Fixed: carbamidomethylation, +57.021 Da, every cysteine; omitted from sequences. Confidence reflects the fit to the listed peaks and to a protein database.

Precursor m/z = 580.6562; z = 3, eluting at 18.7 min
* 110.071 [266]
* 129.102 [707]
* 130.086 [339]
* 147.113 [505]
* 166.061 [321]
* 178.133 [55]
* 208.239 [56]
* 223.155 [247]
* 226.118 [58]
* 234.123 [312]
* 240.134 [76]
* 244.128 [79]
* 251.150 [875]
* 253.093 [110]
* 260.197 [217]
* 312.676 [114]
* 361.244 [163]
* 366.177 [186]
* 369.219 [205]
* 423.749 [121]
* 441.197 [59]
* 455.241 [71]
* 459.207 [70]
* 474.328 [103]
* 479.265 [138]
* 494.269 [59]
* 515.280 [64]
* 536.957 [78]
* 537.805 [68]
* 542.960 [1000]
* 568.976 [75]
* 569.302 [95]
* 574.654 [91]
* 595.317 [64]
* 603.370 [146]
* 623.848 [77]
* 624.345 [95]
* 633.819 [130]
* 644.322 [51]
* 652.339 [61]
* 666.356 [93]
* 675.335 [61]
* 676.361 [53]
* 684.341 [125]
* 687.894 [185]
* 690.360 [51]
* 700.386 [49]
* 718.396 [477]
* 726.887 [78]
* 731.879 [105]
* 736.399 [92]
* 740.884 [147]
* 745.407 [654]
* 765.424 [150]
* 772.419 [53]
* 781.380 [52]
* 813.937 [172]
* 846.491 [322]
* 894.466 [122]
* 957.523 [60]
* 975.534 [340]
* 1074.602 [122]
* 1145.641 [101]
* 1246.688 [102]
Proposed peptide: LHDKTAVEKDEITLK (99%)
Molecular formula: C76H130N20O26
Calculated monoisotopic mass: 1738.9465 Da
Error: +0.1 ppm
Share of listed intensity explained: 82%
Bonds covered: 14 of 14
Protein's organism: Homo sapiens
Observed mass: 1738.947 Da
Order not shown by the fragments: none
Assigned peaks: 110.071 -> Imm-H, 129.102 -> y1-H2O, 130.086 -> y1-NH3, 147.113 -> y1, 223.155 -> a2, 244.128 -> int DK, 251.150 -> b2, 253.093 -> int HD, 260.197 -> y2, 361.244 -> y3, 366.177 -> b3, 423.749 -> y7^2+, 459.207 -> int DEIT, 474.328 -> y4, 479.265 -> y8-H2O^2+, 494.269 -> b4, 537.805 -> y9^2+, 542.960 -> y14^3+, 569.302 -> b10^2+, 574.654 -> prec-H2O^3+, 595.317 -> b5, 603.370 -> y5, 623.848 -> y11^2+, 624.345 -> y11^2+ iso1, 633.819 -> b11^2+, 666.356 -> b6, 687.894 -> y12^2+, 690.360 -> b12^2+, 700.386 -> y6-H2O, 718.396 -> y6, 731.879 -> b13-H2O^2+, 736.399 -> y13-H2O^2+, 740.884 -> b13^2+, 745.407 -> y13^2+, 765.424 -> b7, 813.937 -> y14^2+, 846.491 -> y7, 894.466 -> b8, 957.523 -> y8-H2O, 975.534 -> y8, 1074.602 -> y9, 1145.641 -> y10, 1246.688 -> y11

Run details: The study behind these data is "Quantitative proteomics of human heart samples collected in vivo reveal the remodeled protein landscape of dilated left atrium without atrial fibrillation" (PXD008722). Sample organism: Homo sapiens. Sample details: material: right atrium biopsy; clinical group: mitral valve regurgitation; fraction: 9. The proteins were cleaved with trypsin. Spectra were recorded on Q Exactive using HCD fragmentation.